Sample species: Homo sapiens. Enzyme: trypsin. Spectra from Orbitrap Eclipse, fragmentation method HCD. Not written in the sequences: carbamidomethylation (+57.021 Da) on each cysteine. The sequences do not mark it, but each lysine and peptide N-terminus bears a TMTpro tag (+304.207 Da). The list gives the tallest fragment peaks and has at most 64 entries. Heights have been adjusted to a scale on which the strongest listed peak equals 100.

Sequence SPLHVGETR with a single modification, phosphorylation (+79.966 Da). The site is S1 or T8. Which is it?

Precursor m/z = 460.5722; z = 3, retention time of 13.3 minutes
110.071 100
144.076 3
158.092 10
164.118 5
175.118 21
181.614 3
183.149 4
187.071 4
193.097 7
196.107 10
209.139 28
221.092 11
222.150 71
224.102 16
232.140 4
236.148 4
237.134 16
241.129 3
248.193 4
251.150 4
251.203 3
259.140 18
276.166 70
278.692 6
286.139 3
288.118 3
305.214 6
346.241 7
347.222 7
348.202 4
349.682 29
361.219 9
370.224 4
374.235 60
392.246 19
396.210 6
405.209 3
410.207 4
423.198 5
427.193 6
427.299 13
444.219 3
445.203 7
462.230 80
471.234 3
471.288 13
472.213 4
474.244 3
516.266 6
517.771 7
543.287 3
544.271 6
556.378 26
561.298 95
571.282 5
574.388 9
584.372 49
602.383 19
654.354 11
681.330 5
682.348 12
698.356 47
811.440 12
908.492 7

Localization to S1 is in line with y2+ at 276.166, y4+ at 462.230 and y5+ at 561.298; localization to T8 is not. Site = S1; peptide = S(+79.97)PLHVGETR.

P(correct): 99%
Annotated peaks: 175.118 (y1+), 276.166 (y2+), 405.209 (y3+), 462.230 (y4+), 561.298 (y5+), 698.356 (y6+), 349.682 (y6++), 811.440 (y7+), 908.492 (y8+), 472.213 (b1+), 682.348 (b3+), 410.207 (b4++), 158.092 (y1-NH3+), 259.140 (y2-NH3+), 445.203 (y4-NH3+), 543.287 (y5-H2O+), 544.271 (y5-NH3+), 681.330 (y6-NH3+), 471.288 (b2-H3PO4+), 584.372 (b3-H3PO4+), 361.219 (b4-H3PO4++), 444.219 (a1+), 654.354 (a3+), 187.071 (int. GE), 209.139 (int. HV-CO), 237.134 (int. HV), 251.150 (int. LH), 286.139 (int. VGE), 288.118 (int. GET), 348.202 (int. PLH), 423.198 (int. HVGE), 110.071 (imm(H)), 305.214 (whole tag)